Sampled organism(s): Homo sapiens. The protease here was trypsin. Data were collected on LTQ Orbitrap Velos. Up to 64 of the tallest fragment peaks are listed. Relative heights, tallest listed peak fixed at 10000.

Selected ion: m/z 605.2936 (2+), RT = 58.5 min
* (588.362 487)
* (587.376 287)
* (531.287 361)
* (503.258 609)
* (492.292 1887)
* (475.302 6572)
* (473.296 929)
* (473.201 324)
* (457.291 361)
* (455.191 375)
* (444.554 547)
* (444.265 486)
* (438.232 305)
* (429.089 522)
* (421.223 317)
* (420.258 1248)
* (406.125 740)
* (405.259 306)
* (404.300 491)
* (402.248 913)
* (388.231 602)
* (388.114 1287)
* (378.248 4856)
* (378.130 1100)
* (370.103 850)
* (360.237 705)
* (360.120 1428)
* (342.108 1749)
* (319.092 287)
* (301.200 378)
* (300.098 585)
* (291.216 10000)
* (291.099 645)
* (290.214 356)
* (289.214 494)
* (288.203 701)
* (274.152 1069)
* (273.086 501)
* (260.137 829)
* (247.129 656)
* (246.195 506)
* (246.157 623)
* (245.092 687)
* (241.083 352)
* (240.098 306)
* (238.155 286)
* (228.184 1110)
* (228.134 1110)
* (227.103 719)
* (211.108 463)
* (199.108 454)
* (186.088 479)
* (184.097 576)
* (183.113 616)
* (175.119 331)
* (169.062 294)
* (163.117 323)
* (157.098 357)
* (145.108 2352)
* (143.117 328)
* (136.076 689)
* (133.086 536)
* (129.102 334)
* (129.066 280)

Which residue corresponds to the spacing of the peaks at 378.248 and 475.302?
The spacing of 97.054 matches proline (P), whose residue mass is 97.053.

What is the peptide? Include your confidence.
[Acetyl]-M[Oxidation]ESLTDPSK[iTRAQ4plex]
Chance of being right: 95%
Also possible: n/a

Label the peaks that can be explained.
a2 = 291.099 | y1 = 291.216 | b2 = 319.092 | y2-H2O = 360.237 | a3 = 378.130 | y2 = 378.248 | b3-H2O = 388.114 | b3 = 406.125 | y3-H2O = 457.291 | y3 = 475.302

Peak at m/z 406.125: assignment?
Assignment for m/z 406.125: b3, i.e. the first 3 residues (MES), charge 1+.

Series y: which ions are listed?
y1, y2 and y3.